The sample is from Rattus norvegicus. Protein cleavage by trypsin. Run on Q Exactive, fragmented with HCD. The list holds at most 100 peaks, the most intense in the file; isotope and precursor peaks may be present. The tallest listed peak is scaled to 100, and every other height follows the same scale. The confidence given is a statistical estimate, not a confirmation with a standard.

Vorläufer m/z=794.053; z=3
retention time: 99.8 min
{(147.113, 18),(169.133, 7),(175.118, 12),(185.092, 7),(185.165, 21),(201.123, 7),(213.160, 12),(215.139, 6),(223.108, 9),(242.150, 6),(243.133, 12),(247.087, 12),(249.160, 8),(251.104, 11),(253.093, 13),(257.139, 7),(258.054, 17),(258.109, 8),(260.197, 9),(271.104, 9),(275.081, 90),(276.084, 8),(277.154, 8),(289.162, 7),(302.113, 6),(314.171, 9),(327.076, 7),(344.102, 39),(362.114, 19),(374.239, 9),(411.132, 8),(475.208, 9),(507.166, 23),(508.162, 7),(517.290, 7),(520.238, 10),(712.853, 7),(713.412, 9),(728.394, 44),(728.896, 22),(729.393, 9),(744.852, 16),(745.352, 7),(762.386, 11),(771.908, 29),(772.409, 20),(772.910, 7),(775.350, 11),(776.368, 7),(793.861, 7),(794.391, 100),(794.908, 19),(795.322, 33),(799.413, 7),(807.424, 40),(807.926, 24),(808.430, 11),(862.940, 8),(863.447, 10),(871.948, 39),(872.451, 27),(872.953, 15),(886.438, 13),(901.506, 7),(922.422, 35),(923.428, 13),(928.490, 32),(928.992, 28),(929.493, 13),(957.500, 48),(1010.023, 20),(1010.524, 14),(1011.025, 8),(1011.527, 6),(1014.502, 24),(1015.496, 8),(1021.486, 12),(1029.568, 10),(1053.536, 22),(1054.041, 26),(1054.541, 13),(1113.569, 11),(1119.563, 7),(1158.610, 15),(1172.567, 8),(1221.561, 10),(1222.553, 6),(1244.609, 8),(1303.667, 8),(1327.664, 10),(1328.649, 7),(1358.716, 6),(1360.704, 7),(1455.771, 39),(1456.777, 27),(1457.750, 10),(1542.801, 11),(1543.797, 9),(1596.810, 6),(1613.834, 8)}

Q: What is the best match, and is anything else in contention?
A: NC(cam)SYLEASPSLEQLREENLK
Estimated probability: 99%

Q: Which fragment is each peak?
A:
- y1, 147.11
- internal-SP, 185.09
- internal-SL, 201.12
- internal-LE-CO, 215.14
- internal-SY-CO, 223.11
- internal-QL, 242.15
- internal-LE, 243.13
- a2, 247.09
- internal-YL-CO, 249.16
- internal-SY, 251.10
- b2-NH3, 258.05
- internal-EQ, 258.11
- y2, 260.20
- b2, 275.08
- b2 iso1, 276.08
- internal-YL, 277.15
- internal-LEA, 314.17
- b3-H2O, 344.10
- b3, 362.11
- y3, 374.24
- internal-C(cam)SY, 411.13
- b4-H2O, 507.17
- y12^2+, 728.39
- y12^2+ iso1, 728.90
- y12^2+ iso2, 729.39
- y13^2+, 771.91
- y13^2+ iso1, 772.41
- y13^2+ iso2, 772.91
- y14^2+, 807.42
- y14^2+ iso1, 807.93
- y14^2+ iso2, 808.43
- y15-H2O^2+, 862.94
- y15-H2O^2+ iso1, 863.45
- y15^2+, 871.95
- y15^2+ iso1, 872.45
- y15^2+ iso2, 872.95
- y7, 901.51
- y16^2+, 928.49
- y16^2+ iso1, 928.99
- y16^2+ iso2, 929.49
- y17^2+, 1010.02
- y17^2+ iso1, 1010.52
- y17^2+ iso2, 1011.03
- y17^2+ iso3, 1011.53
- y8, 1029.57
- y18^2+, 1053.54
- y18^2+ iso1, 1054.04
- y18^2+ iso2, 1054.54
- y9, 1158.61
- y11, 1358.72
- y12, 1455.77
- y12 iso1, 1456.78
- y13, 1542.80
- y13 iso1, 1543.80
- y14-NH3, 1596.81
- y14, 1613.83

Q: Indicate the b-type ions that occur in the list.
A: b2 and b3.

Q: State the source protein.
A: Arginine--tRNA ligase, cytoplasmic (Rars1, P40329), residues 31 to 50 (not unique: other genes encoding it, 1).

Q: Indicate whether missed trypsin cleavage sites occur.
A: 1, C-terminal to R15.